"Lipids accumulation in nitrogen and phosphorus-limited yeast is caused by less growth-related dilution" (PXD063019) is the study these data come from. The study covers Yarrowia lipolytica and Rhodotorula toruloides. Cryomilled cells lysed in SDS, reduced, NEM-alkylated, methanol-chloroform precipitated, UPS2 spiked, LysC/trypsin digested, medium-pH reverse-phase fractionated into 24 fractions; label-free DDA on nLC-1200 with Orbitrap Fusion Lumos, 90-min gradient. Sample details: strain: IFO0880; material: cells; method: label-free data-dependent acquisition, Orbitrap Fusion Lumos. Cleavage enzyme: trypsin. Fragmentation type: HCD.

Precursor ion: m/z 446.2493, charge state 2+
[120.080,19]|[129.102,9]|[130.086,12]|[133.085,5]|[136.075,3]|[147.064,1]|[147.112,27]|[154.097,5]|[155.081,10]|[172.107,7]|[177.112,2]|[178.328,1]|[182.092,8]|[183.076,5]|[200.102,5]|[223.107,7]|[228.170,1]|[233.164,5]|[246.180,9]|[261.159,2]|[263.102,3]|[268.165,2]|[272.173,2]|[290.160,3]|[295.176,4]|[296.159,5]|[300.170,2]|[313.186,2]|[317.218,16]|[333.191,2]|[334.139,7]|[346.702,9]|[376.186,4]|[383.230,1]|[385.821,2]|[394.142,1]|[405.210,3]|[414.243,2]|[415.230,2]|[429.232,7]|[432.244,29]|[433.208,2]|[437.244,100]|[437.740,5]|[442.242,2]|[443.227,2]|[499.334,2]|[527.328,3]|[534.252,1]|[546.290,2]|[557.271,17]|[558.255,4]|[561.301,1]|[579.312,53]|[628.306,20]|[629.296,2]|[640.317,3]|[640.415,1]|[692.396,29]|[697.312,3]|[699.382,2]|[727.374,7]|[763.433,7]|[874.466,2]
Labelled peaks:
- 120.080: immonium F
- 129.102: y1-H2O
- 130.086: y1-NH3
- 147.112: y1
- 172.107: a2
- 182.092: b2-H2O
- 183.076: b2-NH3
- 200.102: b2
- 228.170: y2-H2O
- 233.164: LF-CO internal
- 246.180: y2
- 261.159: LF internal
- 263.102: FD internal
- 290.160: y5++
- 295.176: b3-H2O
- 296.159: b3-NH3
- 313.186: b3
- 317.218: y3
- 334.139: FDA internal
- 346.702: y6++
- 376.186: LFD internal
- 432.244: y4
- 433.208: FDAV internal
- 437.244: p-H2O++
- 437.740: p-NH3++
- 442.242: b4-H2O
- 443.227: b4-NH3
- 557.271: b5-H2O
- 558.255: b5-NH3
- 561.301: y5-H2O
- 579.312: y5
- 628.306: b6-H2O
- 629.296: b6-NH3
- 692.396: y6
- 727.374: b7-H2O
- 763.433: y7
Possible peptides:
- QALFDAVK, 99%
Modified residues: none; Formula: C41H66N10O12; Theoretical neutral mass: 890.4862 Da; Bonds covered: 7 of 7; Residues whose order the peaks leave open: none